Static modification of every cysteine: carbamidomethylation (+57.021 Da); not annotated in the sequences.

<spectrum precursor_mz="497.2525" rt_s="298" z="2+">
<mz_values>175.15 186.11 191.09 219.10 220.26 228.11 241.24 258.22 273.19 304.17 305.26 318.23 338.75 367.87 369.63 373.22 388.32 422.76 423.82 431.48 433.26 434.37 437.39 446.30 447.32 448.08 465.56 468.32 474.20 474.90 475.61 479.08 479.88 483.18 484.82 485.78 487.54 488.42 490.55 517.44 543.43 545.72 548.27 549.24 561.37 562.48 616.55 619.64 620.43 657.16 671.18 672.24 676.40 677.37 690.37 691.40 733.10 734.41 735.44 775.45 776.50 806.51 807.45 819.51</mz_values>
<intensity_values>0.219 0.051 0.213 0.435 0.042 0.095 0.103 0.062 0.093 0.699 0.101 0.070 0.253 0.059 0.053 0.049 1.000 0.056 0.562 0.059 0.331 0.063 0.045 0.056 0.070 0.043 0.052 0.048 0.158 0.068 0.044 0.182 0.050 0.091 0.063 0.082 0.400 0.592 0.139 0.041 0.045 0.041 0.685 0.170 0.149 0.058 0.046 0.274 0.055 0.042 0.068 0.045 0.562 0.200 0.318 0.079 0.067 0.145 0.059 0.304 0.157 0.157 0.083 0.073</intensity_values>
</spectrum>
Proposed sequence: FAVKDEER
Confidence: secure, 99%
Modifications: none
Calculated mass: 992.4927 Da
Error: -2.3 ppm
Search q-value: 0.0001
Species: Trypanosoma brucei
Explained peaks:
| m/z | ion |
|---|---|
| 388.32 | y6(2+) |
| 304.17 | y2 |
| 548.27 | y4 |
| 488.42 | parent-18(2+) |
| 423.82 | y7(2+) |
| 676.40 | y5 |
| 219.10 | b2 |
| 433.26 | y3 |
| 690.37 | b6 |
| 775.45 | y6 |
| 338.75 | y5(2+) |
| 175.15 | y1 |
| 191.09 | a2 |
| 677.37 | y5+i |
| 549.24 | y4+i |
| 776.50 | y6+i |
| 561.37 | b5 |
| 691.40 | b6+i |
| 819.51 | b7 |
| 318.23 | b3 |
| 434.37 | y3+i |
| 562.48 | b5+i |
| 446.30 | b4 |
| 543.43 | b5-18 |

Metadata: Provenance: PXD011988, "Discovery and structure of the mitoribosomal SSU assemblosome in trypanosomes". The specimen is from Trypanosoma brucei brucei TREU927. Sample details: strain: TREU927; material: affinity-purified mitoribosomal small subunit assembly intermediate. The enzyme used for digestion was trypsin. MS instrument: LTQ Orbitrap Elite. Fragment tolerance: 0.5 m/z.